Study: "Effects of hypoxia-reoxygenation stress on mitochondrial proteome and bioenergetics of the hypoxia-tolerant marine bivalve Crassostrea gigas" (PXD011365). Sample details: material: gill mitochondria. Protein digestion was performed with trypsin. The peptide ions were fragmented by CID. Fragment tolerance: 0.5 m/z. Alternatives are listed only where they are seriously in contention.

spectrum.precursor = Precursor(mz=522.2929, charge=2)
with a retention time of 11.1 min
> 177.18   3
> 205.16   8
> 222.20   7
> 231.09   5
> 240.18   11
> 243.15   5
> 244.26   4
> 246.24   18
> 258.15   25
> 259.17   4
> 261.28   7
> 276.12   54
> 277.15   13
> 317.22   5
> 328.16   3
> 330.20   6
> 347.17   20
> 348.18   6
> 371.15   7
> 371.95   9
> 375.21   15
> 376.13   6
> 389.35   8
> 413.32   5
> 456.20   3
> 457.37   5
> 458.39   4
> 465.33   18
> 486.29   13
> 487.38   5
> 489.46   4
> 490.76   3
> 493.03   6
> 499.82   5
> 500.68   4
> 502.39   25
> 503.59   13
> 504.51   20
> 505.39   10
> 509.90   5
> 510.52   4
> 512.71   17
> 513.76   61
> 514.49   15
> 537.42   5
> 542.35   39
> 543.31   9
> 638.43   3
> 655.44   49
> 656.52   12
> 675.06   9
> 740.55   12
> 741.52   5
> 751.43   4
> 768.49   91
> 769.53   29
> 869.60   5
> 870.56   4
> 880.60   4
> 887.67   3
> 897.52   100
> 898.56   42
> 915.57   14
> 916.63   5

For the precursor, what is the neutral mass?
Subtract 1.00728 from the m/z and multiply the result by 2: 1042.571 Da.

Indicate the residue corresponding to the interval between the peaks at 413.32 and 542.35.
The two peaks differ by 129.03; this matches glutamate (E), residue mass 129.04.

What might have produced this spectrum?
RQQELLEK 99%

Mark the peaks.
897.52 b7
768.49 b6
513.76 precursor-H2O++
276.12 y2
655.44 b5
898.56 b7 isotope
542.35 b4
769.53 b6 isotope
502.39 y4
258.15 y2-H2O
656.52 b5 isotope
543.31 b4 isotope
389.35 y3
413.32 b3
880.60 b7-NH3
751.43 b6-NH3
887.67 y7
638.43 b5-NH3